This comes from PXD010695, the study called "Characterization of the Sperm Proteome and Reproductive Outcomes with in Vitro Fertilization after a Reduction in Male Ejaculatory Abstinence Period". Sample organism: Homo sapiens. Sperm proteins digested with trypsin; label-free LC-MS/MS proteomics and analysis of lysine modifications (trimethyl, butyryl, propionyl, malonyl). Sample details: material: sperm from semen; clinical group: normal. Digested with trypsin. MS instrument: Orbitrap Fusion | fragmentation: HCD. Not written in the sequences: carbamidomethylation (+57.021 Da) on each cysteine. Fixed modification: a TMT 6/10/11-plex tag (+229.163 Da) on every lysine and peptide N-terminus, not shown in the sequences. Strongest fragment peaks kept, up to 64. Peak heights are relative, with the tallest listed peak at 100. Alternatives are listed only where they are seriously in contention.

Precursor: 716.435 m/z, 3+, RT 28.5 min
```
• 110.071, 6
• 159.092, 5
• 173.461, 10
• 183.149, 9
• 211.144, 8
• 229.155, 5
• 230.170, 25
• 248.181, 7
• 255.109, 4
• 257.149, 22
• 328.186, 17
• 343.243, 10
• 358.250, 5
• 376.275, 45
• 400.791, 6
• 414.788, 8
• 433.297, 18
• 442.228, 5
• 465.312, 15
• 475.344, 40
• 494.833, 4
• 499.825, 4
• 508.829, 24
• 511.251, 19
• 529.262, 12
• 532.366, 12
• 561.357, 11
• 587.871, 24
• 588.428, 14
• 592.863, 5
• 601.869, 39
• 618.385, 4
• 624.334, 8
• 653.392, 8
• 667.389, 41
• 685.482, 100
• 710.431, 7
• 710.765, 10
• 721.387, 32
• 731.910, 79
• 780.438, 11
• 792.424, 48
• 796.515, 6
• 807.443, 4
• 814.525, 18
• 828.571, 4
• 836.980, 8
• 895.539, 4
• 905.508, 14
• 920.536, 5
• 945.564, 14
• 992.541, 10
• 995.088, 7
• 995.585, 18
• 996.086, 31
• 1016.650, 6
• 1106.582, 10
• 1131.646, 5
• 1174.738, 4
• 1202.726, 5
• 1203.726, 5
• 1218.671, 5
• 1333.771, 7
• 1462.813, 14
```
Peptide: QKITSWMEPIVK
Posterior probability: 0.99
Modifications: only the fixed ones
Elemental formula: C91[13C]12H170N19[15N]3O24S
Theoretical neutral mass: 2146.2793 Da
Intensity explained: 61%
Backbone bonds with an ion: 11 of 11
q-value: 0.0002
Source protein: Phosphatidylethanolamine-binding protein 4 (PEBP4, Q96S96)
Location: 69-80
Organism: Homo sapiens
Order not fixed by the main ion series: none
Peak assignments: imm(W) at 159.09, int PI-CO at 183.15, int PI at 211.14, tag ion at 230.17, y4++ at 343.24, b2++ at 358.25, y1 at 376.28, b3++ at 414.79, b4++ at 465.31, y2 at 475.34, b5-H2O++ at 499.83, b5++ at 508.83, y3 at 588.43, b6-H2O++ at 592.86, b6++ at 601.87, b7++ at 667.39, y4 at 685.48, precursor-H2O+++ at 710.43, precursor-NH3+++ at 710.77, b8++ at 731.91, b9++ at 780.44, y5-H2O at 796.52, y5 at 814.53, b3 at 828.57, b10++ at 836.98, y11++ at 895.54, y6 at 945.56, b5 at 1016.65, y7 at 1131.65, a6 at 1174.74, b6 at 1202.73, b6 M+1 at 1203.73, y8 at 1218.67, b7 at 1333.77, b8 at 1462.81